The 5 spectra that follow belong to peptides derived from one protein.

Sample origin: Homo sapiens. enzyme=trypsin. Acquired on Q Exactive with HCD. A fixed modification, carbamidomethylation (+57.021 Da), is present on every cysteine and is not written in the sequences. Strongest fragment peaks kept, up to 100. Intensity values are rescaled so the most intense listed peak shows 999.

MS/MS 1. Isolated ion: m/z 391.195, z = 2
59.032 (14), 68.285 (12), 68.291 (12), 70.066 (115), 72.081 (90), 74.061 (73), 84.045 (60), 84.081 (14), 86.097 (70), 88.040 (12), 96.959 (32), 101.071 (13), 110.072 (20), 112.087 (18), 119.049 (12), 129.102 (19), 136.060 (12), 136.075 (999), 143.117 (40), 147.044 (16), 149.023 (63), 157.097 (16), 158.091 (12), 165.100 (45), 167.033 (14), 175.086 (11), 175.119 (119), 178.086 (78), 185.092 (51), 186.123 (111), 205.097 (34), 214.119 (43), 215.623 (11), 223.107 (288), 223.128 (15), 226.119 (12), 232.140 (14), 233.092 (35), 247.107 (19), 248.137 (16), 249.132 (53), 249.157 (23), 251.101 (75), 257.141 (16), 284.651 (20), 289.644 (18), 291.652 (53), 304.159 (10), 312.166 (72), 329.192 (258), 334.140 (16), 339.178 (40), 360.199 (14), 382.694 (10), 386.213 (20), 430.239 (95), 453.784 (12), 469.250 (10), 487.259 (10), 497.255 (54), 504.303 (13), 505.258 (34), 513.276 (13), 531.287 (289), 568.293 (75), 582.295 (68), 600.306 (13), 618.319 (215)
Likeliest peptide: YSTTPGR - 99%
Fragment annotation: 175.119 (y1), 232.140 (y2), 329.192 (y3), 430.239 (y4), 215.623 (y4++), 531.287 (y5), 618.319 (y6), 251.101 (b2), 158.091 (y1-NH3), 312.166 (y3-NH3), 513.276 (y5-H2O), 257.141 (y5-H2O++), 600.306 (y6-H2O), 233.092 (b2-H2O), 334.140 (b3-H2O), 223.107 (a2), 70.066 (imm P), 74.061 (imm T), 112.087 (imm R-NH3), 136.075 (imm Y)

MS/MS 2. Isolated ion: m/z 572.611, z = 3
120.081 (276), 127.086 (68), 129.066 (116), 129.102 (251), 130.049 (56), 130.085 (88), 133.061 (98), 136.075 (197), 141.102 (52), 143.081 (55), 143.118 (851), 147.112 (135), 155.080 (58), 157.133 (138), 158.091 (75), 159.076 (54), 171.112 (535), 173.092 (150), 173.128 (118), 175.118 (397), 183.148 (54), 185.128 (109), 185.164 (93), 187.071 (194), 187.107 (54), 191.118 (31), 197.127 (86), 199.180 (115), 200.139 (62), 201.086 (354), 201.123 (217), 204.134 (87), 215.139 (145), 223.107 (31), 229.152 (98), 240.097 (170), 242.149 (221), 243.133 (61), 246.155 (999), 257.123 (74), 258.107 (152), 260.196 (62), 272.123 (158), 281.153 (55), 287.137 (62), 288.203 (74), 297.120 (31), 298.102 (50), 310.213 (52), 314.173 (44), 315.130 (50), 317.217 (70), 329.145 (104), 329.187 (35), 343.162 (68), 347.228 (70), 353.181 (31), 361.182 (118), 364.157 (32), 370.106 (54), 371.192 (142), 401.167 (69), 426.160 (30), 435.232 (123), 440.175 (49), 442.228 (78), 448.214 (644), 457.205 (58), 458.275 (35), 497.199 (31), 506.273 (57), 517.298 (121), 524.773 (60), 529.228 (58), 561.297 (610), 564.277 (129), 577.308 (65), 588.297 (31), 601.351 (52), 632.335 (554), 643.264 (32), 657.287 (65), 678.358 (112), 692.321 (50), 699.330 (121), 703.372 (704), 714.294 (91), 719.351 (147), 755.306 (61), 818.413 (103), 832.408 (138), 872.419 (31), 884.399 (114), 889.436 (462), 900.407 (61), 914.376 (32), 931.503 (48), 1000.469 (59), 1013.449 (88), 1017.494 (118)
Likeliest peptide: AVAEAEQQGEAALSDAR - 99%
Fragment annotation: 175.118 (y1), 246.155 (y2), 361.182 (y3), 448.214 (y4), 561.297 (y5), 281.153 (y5++), 632.335 (y6), 703.372 (y7), 832.408 (y8), 889.436 (y9), 1017.494 (y10), 171.112 (b2), 242.149 (b3), 371.192 (b4), 442.228 (b5), 699.330 (b7), 1013.449 (b10), 158.091 (y1-NH3), 1000.469 (y10-NH3), 564.277 (y11-H2O++), 353.181 (b4-H2O), 143.118 (a2), 143.081 (AA internal), 157.133 (AL-CO internal), 159.076 (GE-CO internal), 173.092 (AE-CO internal), 173.128 (LS-CO internal), 185.128 (AL internal), 187.071 (GE internal), 201.086 (AE internal), 201.123 (LS internal), 240.097 (EQ-H2O internal), 257.123 (QQ internal), 258.107 (EQ internal), 272.123 (AEA internal), 297.120 (QGE-H2O internal), 315.130 (QGE internal), 329.145 (AEQ internal), 401.167 (AEAE internal), 457.205 (AEQQ internal)

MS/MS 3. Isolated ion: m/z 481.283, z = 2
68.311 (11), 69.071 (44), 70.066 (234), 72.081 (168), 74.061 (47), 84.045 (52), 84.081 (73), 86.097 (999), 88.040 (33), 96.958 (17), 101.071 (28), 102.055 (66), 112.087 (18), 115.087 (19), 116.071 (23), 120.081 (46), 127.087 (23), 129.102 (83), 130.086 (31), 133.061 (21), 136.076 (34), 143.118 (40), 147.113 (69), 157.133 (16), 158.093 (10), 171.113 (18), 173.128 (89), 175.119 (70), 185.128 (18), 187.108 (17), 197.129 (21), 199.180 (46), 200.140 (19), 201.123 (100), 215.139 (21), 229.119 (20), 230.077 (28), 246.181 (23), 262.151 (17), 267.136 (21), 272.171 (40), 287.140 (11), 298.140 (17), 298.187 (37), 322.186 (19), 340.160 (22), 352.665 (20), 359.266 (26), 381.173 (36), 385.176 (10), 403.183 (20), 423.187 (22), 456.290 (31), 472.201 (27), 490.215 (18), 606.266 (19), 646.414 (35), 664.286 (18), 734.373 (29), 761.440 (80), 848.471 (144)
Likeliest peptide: ISDTSVIVK - 99%
Fragment annotation: 147.113 (y1), 246.181 (y2), 359.266 (y3), 646.414 (y6), 761.440 (y7), 848.471 (y8), 201.123 (b2), 129.102 (y1-H2O), 130.086 (y1-NH3), 298.140 (b3-H2O), 173.128 (a2), 187.108 (SV internal), 403.183 (DTSV internal), 72.081 (imm V), 74.061 (imm T), 84.081 (imm K-NH3), 86.097 (imm L/I), 88.040 (imm D)

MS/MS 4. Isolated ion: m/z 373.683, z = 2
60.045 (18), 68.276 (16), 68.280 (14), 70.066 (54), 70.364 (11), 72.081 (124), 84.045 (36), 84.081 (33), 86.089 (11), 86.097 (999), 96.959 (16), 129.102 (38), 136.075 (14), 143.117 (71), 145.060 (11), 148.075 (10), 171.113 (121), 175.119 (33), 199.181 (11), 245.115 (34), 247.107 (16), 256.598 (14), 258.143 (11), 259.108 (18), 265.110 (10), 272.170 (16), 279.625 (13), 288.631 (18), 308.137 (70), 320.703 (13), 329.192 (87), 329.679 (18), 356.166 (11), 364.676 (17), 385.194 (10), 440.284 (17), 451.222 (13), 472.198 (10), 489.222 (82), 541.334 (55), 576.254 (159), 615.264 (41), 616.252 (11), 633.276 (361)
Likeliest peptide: LGSCGPR - 99%
Fragment annotation: 175.119 (y1), 272.170 (y2), 329.192 (y3), 489.222 (y4), 245.115 (y4++), 576.254 (y5), 288.631 (y5++), 633.276 (y6), 171.113 (b2), 258.143 (b3), 472.198 (y4-NH3), 279.625 (y5-H2O++), 615.264 (y6-H2O), 616.252 (y6-NH3), 308.137 (y6-H2O++), 143.117 (a2), 364.676 (parent-H2O++), 145.060 (GS internal), 60.045 (imm S), 70.066 (imm P), 86.097 (imm L/I)

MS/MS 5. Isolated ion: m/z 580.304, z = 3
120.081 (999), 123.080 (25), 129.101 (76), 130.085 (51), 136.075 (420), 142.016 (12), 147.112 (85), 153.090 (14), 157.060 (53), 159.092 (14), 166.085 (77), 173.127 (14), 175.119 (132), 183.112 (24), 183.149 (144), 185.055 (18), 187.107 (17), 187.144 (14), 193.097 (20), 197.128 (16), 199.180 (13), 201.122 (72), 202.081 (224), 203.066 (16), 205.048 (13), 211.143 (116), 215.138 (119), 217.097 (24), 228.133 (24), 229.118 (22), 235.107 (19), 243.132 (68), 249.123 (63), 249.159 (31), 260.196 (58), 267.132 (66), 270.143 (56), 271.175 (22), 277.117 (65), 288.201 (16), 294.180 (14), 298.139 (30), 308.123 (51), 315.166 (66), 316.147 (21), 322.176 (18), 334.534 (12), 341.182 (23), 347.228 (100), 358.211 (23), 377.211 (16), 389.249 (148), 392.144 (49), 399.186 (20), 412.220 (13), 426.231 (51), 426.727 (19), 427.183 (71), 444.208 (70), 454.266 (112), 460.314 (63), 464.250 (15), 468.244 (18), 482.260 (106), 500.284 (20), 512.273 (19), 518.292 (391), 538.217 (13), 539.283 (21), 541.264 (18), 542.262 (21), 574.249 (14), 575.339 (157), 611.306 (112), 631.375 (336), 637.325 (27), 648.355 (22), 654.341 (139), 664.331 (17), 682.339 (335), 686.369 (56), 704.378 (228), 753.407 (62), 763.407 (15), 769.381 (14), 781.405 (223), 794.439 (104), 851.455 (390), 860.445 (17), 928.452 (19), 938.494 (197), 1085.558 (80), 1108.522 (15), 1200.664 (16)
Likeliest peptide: SNLEPLFSGYIETLR - 99%
Fragment annotation: 175.119 (y1), 288.201 (y2), 389.249 (y3), 518.292 (y4), 631.375 (y5), 794.439 (y6), 851.455 (y7), 426.231 (y7++), 938.494 (y8), 1085.558 (y9), 648.355 (y11++), 202.081 (b2), 315.166 (b3), 444.208 (b4), 541.264 (b5), 654.341 (b6), 1108.522 (b10), 271.175 (y2-NH3), 500.284 (y4-H2O), 185.055 (b2-NH3), 298.139 (b3-NH3), 427.183 (b4-NH3), 637.325 (b6-NH3), 928.452 (b9-NH3), 183.149 (PL-CO internal), 187.144 (TL-CO internal), 197.128 (TL-H2O internal), 211.143 (PL internal), 215.138 (TL internal), 217.097 (FS-H2O internal), 228.133 (NL internal), 235.107 (FS internal), 243.132 (LE internal), 308.123 (SGY internal), 358.211 (PLF internal), 120.081 (imm F), 136.075 (imm Y)

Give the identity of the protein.
Keratin, type II cuticular Hb5 (KRT85, P78386).

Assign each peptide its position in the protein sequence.
LGSCGPR (59-65), SNLEPLFSGYIETLR (166-180), ISDTSVIVK (271-279), AVAEAEQQGEAALSDAR (366-382), YSTTPGR (459-465).

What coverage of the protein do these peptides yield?
Sequence coverage is 11% (55 of 507 residues).